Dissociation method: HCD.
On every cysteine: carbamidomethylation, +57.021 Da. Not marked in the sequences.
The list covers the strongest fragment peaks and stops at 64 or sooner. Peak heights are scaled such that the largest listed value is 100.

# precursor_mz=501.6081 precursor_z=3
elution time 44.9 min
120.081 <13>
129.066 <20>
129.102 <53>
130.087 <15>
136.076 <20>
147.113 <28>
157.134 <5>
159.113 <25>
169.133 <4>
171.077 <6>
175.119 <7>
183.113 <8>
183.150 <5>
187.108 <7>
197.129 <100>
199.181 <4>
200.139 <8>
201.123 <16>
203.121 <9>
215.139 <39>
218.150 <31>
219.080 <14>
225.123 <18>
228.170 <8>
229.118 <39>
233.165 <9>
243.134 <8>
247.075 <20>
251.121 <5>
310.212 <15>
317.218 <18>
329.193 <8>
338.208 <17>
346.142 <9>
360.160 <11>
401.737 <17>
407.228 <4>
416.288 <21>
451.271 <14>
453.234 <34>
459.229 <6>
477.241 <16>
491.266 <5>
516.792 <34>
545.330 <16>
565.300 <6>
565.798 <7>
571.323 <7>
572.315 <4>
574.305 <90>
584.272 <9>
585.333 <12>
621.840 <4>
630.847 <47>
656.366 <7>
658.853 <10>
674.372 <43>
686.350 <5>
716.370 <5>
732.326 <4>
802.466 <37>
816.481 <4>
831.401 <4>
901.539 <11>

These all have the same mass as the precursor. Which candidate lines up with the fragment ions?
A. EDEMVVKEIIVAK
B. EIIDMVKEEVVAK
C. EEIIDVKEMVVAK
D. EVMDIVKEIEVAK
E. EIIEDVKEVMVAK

B = EIIDMVKEEVVAK. Number of matched b and y ions: 5 for A, 15 for B, 5 for C, 7 for D and 7 for E.

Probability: 99%
Ion assignments: 129.102 is y1-H2O+ | 130.087 is y1-NH3+ | 147.113 is y1+ | 159.113 is y3++ | 200.139 is y2-H2O+ | 201.123 is y2-NH3+ | 215.139 is a2+ | 218.150 is y2+ | 219.080 is DM-CO internal | 225.123 is b2-H2O+ | 228.170 is VK internal | 229.118 is ID internal | 243.134 is b2+ | 247.075 is DM internal | 317.218 is y3+ | 338.208 is b3-H2O+ | 346.142 is DMV internal | 360.160 is IDM internal | 401.737 is y7++ | 416.288 is y4+ | 451.271 is y8++ | 453.234 is b4-H2O+ | 459.229 is IDMV internal | 516.792 is y9++ | 545.330 is y5+ | 565.300 is y10-H2O++ | 565.798 is y10-H2O++ iso1 | 574.305 is y10++ | 584.272 is b5-H2O+ | 621.840 is y11-H2O++ | 630.847 is y11++ | 656.366 is y6-H2O+ | 674.372 is y6+ | 802.466 is y7+ | 901.539 is y8+